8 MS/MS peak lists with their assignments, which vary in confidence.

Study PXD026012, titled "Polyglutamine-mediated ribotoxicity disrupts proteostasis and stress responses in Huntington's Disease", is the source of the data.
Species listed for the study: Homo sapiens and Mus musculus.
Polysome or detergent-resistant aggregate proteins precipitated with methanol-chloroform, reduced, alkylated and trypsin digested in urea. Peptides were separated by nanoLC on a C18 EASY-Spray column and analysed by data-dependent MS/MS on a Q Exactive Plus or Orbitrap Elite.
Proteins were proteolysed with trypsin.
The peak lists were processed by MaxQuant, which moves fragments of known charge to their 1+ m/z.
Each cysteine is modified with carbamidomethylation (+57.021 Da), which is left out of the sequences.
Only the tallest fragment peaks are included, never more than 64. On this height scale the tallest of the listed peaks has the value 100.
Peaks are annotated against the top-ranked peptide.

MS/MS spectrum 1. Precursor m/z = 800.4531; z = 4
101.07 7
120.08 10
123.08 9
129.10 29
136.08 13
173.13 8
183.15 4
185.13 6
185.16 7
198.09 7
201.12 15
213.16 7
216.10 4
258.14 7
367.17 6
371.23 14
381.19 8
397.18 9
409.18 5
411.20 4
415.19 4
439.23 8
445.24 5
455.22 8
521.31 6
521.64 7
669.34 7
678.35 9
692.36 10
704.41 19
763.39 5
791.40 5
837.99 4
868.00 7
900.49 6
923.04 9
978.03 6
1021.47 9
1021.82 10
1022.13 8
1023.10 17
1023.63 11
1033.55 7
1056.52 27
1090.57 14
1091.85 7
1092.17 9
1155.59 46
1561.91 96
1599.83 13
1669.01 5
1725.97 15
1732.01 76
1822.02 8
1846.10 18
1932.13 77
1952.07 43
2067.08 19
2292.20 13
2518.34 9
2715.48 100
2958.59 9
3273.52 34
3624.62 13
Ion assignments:
y26: 2715.48
y1-H2O: 129.10
b2: 201.12
b4: 371.23
y21: 2292.20
imm. Y: 136.08
a2: 173.13
b21++: 1033.55
Best candidate: ISLGLPVGAVINCADNTGAKNLYIISVKGIK (confidence 60%); other (confidence 40%)

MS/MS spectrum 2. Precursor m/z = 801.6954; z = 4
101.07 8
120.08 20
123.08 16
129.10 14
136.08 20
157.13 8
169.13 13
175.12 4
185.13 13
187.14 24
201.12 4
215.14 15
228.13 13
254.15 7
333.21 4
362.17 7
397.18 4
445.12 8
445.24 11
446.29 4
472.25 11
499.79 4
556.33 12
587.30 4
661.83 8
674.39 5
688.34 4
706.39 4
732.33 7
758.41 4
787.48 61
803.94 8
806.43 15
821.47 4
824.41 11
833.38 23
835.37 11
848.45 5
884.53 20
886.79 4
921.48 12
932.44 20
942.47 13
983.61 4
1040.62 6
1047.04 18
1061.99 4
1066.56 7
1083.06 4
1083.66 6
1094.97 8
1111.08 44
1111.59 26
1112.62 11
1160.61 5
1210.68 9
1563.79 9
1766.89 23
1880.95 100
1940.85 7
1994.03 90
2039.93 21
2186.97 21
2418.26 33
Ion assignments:
y17: 1880.95
y18: 1994.03
b7: 787.48
y21++: 1111.08
y16: 1766.89
b8: 884.53
imm. F: 120.08
imm. Y: 136.08
y17-NH3++: 932.44
y19++: 1047.04
y23+++: 806.43
y4-NH3++: 215.14
y1-H2O: 129.10
internal-IN: 228.13
b11++: 556.33
y15++: 803.94
internal-PVG: 254.15
b10: 1040.62
b6: 674.39
y22++: 1160.61
internal-IS: 201.12
y4: 446.29
y3: 333.21
b9: 983.61
Best candidate: FRISLGLPVGAVINCADNTGAKNLYIISVK (confidence 90%)
Calculated monoisotopic mass: 3202.7536 Da
Bonds covered: 12 of 29
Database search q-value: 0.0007

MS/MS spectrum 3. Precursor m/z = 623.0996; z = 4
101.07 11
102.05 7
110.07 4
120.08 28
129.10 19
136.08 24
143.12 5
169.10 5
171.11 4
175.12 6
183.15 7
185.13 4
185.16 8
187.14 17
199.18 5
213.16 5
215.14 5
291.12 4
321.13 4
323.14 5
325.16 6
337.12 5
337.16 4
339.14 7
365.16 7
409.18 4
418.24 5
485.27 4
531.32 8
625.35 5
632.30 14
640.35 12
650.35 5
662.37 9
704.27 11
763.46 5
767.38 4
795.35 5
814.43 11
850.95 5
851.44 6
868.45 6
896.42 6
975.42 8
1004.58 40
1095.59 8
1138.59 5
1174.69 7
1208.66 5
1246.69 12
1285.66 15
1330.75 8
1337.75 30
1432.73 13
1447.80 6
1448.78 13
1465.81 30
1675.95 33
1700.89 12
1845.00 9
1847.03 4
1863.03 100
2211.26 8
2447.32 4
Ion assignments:
y8: 1004.58
y14: 1675.95
y12: 1465.81
y11: 1337.75
imm. Y: 136.08
y1-H2O: 129.10
y12-NH3: 1448.78
b8: 814.43
imm. Q: 101.07
a2: 185.16
imm. E: 102.05
y10: 1174.69
y12-H2O: 1447.80
b2: 213.16
y3: 418.24
y17+++: 650.35
Best candidate: VLQSLGSEPIQYAVPVVKYDRK (confidence 90%)
Calculated monoisotopic mass: 2488.3690 Da
Bonds covered: 8 of 21
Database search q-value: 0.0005

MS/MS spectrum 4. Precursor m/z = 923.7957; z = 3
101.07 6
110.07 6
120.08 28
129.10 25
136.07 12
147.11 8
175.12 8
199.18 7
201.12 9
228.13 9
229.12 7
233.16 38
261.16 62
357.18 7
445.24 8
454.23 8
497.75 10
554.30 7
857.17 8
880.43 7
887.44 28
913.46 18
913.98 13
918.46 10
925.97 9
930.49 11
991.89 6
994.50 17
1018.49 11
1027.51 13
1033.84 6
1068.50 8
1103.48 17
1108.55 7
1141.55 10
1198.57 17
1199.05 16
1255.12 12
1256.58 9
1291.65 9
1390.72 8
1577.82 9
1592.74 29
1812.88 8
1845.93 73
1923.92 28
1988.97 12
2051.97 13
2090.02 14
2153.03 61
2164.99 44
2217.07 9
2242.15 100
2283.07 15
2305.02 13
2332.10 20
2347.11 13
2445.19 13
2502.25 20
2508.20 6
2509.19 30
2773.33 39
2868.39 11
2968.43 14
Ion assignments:
b2: 261.16
y18: 2153.03
a2: 233.16
y21: 2509.19
imm. F: 120.08
y16: 1923.92
y1-H2O: 129.10
y20-CH4SO: 2332.10
y8: 994.50
y20++: 1198.57
y21-CH4SO: 2445.19
y17: 2051.97
y21++: 1255.12
y8++: 497.75
y19++: 1141.55
y18-NH3++: 1068.50
y1: 147.11
y9++: 554.30
y7-NH3: 880.43
internal-LNE: 357.18
imm. Q: 101.07
Best candidate: LFLNETQTQEITEDIPM(ox)KTLNM(ox)K (confidence 90%)
Calculated monoisotopic mass: 2768.3612 Da
Bonds covered: 9 of 22
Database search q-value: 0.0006

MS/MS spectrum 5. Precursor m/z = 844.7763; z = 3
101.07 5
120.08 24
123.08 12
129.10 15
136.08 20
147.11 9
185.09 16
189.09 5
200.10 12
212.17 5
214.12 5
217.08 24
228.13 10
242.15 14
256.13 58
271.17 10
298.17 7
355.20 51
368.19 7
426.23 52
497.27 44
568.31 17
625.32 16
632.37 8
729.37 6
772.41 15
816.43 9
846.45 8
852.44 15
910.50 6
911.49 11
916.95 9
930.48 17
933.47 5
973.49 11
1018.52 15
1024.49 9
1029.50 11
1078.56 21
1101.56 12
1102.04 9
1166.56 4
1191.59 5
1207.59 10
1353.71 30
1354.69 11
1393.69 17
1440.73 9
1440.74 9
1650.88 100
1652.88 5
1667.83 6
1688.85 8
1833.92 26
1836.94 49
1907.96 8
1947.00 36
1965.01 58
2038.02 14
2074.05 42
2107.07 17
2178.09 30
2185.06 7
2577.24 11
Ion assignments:
y15: 1650.88
y19: 1965.01
b3: 256.13
b5: 426.23
b4: 355.20
y17: 1836.94
b6: 497.27
y19-H2O: 1947.00
y12: 1353.71
y22: 2178.09
y21: 2107.07
b7: 568.31
b8: 625.32
b2: 185.09
y1-H2O: 129.10
y20++: 1018.52
y7: 772.41
internal-AAV: 242.15
internal-AAG: 200.10
a3: 228.13
y1: 147.11
y13: 1440.74
y18: 1907.96
internal-AAA: 214.12
Best candidate: (ac)-AAAVAAAGAGEPLSPEELLPKAEAEK (confidence 99%)
Calculated monoisotopic mass: 2531.3119 Da
Bonds covered: 13 of 25
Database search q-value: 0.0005

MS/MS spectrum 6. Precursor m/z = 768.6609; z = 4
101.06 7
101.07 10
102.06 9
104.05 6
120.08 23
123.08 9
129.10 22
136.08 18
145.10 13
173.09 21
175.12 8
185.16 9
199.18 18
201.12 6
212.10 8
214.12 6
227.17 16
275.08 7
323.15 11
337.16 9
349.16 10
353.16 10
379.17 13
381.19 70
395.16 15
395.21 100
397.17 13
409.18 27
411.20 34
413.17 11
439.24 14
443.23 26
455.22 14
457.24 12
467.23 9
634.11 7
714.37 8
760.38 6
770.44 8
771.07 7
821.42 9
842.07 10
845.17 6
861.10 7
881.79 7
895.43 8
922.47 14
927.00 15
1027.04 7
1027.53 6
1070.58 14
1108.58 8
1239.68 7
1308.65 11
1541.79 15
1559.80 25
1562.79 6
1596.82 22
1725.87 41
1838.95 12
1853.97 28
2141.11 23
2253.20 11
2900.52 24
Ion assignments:
imm. F: 120.08
b2: 173.09
y16++: 927.00
y19++: 1070.58
a2: 145.10
y20: 2253.20
imm. Q: 101.07
imm. E: 102.06
y1: 175.12
y18++: 1027.04
y23-NH3++: 1239.68
imm. M: 104.05
Best candidate: TAIGSFNGALSTVPVHEM(ox)GTTVIKEVLQR (confidence 60%); other (confidence 40%)

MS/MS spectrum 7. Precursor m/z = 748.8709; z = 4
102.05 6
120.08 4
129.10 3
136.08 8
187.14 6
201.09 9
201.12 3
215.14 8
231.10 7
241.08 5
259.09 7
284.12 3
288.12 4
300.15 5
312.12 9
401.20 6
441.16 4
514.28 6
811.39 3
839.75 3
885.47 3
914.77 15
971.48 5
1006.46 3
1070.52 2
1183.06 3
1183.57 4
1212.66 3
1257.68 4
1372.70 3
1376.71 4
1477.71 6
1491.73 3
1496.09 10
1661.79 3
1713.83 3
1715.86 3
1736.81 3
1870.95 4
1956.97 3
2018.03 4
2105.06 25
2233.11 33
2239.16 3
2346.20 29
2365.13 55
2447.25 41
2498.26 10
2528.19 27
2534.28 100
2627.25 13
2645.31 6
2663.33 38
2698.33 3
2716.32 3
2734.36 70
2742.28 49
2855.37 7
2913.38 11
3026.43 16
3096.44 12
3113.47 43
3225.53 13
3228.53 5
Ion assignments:
y22: 2534.28
y24: 2734.36
y21: 2447.25
y23: 2663.33
y19: 2233.11
y20: 2346.20
y18: 2105.06
b3-H2O: 312.12
internal-EA: 201.09
internal-TL: 215.14
b2: 259.09
a2: 231.10
internal-TL-CO: 187.14
y23-H2O: 2645.31
a1: 102.05
b2-H2O: 241.08
b4-H2O: 441.16
imm. F: 120.08
y11: 1257.68
y17: 2018.03
y16: 1870.95
internal-AES: 288.12
internal-SL: 201.12
y12: 1372.70
y24-H2O: 2716.32
Best candidate: EEAESTLQSFRQDVDNASLARLDLER (confidence 90%)
Calculated monoisotopic mass: 2991.4534 Da
Bonds covered: 11 of 25
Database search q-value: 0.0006

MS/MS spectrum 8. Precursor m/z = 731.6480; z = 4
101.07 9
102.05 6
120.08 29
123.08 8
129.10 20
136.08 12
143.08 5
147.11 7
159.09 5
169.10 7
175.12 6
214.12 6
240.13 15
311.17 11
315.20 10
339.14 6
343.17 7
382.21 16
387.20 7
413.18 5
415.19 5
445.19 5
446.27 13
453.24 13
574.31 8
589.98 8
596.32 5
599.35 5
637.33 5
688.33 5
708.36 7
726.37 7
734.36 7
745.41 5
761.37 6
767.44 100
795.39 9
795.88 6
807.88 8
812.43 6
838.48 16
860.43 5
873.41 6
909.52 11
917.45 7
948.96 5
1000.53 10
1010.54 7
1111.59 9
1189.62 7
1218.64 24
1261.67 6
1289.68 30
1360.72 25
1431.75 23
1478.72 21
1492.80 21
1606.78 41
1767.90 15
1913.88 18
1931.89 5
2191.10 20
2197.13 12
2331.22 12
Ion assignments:
y9: 767.44
b13: 1289.68
imm. F: 120.08
b14: 1360.72
b12: 1218.64
b15: 1431.75
y18: 1492.80
y1-H2O: 129.10
y10: 838.48
internal-PAAAA: 382.21
internal-AAP: 240.13
internal-PAAAAA: 453.24
b4: 446.27
internal-AAAP: 311.17
y11: 909.52
y3: 315.20
b10: 1000.53
b11++: 574.31
y12: 1010.54
b27-H2O++: 1189.62
y1: 147.11
internal-AP: 169.10
internal-AAA: 214.12
b7: 745.41
internal-AA: 143.08
y7: 599.35
Best candidate: VKAFLADPSAFAAAAPAAAATTAAPAAAAAPAK (confidence 90%)
Calculated monoisotopic mass: 2922.5603 Da
Bonds covered: 15 of 32
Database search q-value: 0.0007